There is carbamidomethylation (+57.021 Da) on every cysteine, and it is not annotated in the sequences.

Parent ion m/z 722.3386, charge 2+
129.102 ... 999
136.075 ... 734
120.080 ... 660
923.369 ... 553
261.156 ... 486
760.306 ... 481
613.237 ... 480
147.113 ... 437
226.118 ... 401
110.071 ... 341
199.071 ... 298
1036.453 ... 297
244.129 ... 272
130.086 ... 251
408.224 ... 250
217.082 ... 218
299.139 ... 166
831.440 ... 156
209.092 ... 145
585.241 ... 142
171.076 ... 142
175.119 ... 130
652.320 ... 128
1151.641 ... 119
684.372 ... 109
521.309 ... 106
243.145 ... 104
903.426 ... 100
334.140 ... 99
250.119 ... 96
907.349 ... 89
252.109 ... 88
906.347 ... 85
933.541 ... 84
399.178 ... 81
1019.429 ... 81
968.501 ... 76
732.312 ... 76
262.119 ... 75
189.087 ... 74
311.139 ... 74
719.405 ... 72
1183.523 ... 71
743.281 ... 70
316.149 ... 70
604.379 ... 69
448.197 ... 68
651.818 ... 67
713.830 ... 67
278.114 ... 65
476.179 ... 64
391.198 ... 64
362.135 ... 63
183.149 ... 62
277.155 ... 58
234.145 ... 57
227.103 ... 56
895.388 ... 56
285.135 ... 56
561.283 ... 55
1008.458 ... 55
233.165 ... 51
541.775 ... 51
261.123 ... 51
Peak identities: 147.113 is y1+ | 261.156 is y2+ | 408.224 is y3+ | 521.309 is y4+ | 684.372 is y5+ | 831.440 is y6+ | 968.501 is y7+ | 541.775 is y8++ | 651.818 is y10++ | 199.071 is b2+ | 362.135 is b3+ | 476.179 is b4+ | 613.237 is b5+ | 760.306 is b6+ | 923.369 is b7+ | 1036.453 is b8+ | 1183.523 is b9+ | 129.102 is y1-H2O+ | 130.086 is y1-NH3+ | 243.145 is y2-H2O+ | 244.129 is y2-NH3+ | 391.198 is y3-NH3+ | 743.281 is b6-NH3+ | 906.347 is b7-NH3+ | 1019.429 is b8-NH3+ | 171.076 is a2+ | 334.140 is a3+ | 585.241 is a5+ | 732.312 is a6+ | 1008.458 is a8+ | 713.830 is parent-NH3++ | 250.119 is internal YN-CO | 252.109 is internal NH | 262.119 is internal FN | 277.155 is internal YL | 278.114 is internal YN | 285.135 is internal HF | 311.139 is internal FY | 399.178 is internal NHF | 448.197 is internal HFY | 561.283 is internal HFYL | 110.071 is imm H | 120.080 is imm F | 136.075 is imm Y | 907.349 is b7-NH3+ isotope
Suggested sequence: [Delta:H(2)C(2)]-DGYNHFYLFNK
Est. probability: 0.90
Modifications: an acetaldehyde adduct on the N-terminus
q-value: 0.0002
Order not shown by the fragments: none

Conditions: The sample was prepared from Prevotella intermedia ATCC 25611 = DSM 20706. Conditions of this sample: strain: ATCC 25611; medium: brain-heart infusion and tryptic soy broth with hemin, vitamin K and cysteine; time: 24 h growth. enzyme=trypsin. Spectra were acquired on Orbitrap Fusion Lumos.